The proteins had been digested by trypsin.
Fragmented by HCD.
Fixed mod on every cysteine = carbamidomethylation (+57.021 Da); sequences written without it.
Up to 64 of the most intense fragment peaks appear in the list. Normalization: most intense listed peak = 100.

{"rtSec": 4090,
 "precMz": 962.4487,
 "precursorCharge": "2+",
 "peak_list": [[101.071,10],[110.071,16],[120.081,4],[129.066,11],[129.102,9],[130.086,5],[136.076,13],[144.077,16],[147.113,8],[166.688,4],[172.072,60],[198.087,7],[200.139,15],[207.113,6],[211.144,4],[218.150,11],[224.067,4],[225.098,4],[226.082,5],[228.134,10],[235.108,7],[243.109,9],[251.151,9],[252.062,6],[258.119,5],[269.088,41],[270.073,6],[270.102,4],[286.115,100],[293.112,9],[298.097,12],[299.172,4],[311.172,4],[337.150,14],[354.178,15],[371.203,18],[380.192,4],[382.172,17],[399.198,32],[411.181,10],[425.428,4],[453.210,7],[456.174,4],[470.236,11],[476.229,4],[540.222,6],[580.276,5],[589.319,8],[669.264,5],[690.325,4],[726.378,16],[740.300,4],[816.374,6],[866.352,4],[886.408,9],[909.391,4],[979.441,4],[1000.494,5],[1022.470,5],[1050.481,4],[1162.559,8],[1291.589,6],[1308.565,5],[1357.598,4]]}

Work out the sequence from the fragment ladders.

Precursor (2+) at m/z 962.4487: neutral mass 1922.883 Da.

The y series goes from the C-terminus, and its starting value is water plus a proton (19.018):
y1 147.113: +128.095 = K
y2 218.150: +71.037 = A
y(n) 589.319: +371.169 = unidentified residues
y(n) 726.378: +137.059 = H
y(n) 886.408: +160.030 = C(+57.02)
y(n) 1162.559: +276.151 = possibly L/I + Y
y(n) 1291.589: +129.030 = E
MH+ - last y ion: 632.30 = unidentified residues

The b series is read from the N-terminus and starts from a proton (1.007):
b(n) 172.072: +171.065 = possibly G + N
b(n) 286.115: +114.043 = N
b(n) 399.198: +113.083 = L/I
b(n) 470.236: +71.038 = A

The complement of y 1291.589 lies 163.07 from b 470.236: Y

These steps get as far as [171.065]NLAYE[276.151]CH[371.169]AK, leaving the gaps open. Each L may be isoleucine.

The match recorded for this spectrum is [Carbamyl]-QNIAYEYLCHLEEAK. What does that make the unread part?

[Carbamyl]-Q accounts for the 171.065 gap (calc. 171.064).
YL accounts for the 276.151 gap (calc. 276.147).
LEE accounts for the 371.169 gap (calc. 371.169).
The peptide's calculated mass is 1922.883 Da.

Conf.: secure
Marked peaks:
101.071 imm. Q
110.071 imm. H
129.102 y1-H2O
130.086 y1-NH3
136.076 imm. Y
144.077 a1
147.113 y1
172.072 b1
200.139 y2-H2O
207.113 int AY-CO
218.150 y2
228.134 int NI
235.108 int AY
251.151 int HL
258.119 a2
269.088 b2-NH3
270.102 int CH-CO
286.115 b2
293.112 int YE
298.097 int CH
299.172 int NIA
371.203 a3
380.192 int HLE
382.172 b3-NH3
399.198 b3
411.181 int LCH
453.210 b4-NH3
456.174 int YEY
470.236 b4
540.222 int CHLE
589.319 y5
726.378 y6
886.408 y7
1162.559 y9
1291.589 y10